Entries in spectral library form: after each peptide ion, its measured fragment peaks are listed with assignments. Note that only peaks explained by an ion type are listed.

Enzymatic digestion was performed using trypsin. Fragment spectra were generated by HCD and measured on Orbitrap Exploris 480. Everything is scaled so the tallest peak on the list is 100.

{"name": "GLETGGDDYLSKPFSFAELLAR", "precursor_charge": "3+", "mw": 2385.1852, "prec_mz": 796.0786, "peaks": [[102.056,12,"imm(E)"],[120.082,12,"imm(F)"],[136.077,13,"imm(Y)"],[143.119,100,"a2+"],[171.114,50,"b2+"],[175.121,8,"y1+"],[216.136,16,"int SK"],[230.080,7,"int GGD"],[300.157,12,"b3+"],[359.238,6,"y3+"],[472.325,9,"y4+"],[575.821,14,"y10++"],[583.362,12,"y5-H2O+"],[601.370,11,"y5+"],[672.406,15,"y6+"],[683.367,7,"y12++"],[739.931,8,"y13++"],[821.463,9,"y14++"],[821.968,12,"y14++ isotope"],[906.500,15,"y8+"],[993.524,31,"y18++"],[1044.035,35,"y19++"],[1044.529,52,"y19++ isotope"],[1053.563,12,"y9+"],[1099.557,10,"y20-H2O++"],[1108.566,27,"y20++"],[1150.630,100,"y10+"],[1365.771,18,"y12+"]]}
Chance of being right: 0.90

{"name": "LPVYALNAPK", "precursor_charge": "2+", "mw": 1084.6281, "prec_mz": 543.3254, "peaks": [[129.103,72,"y1-H2O+"],[130.087,5,"y1-NH3+"],[136.077,41,"imm(Y)"],[147.114,12,"y1+"],[183.150,29,"a2+"],[211.145,28,"b2+"],[244.167,17,"y2+"],[310.215,8,"b3+"],[315.206,5,"y3+"],[360.195,7,"int PVY"],[429.249,7,"y4+"],[431.232,5,"int PVYA"],[486.782,63,"y9++"],[613.372,29,"y6+"],[776.435,100,"y7+"],[875.502,47,"y8+"],[972.562,18,"y9+"]]}
Chance of being right: 0.99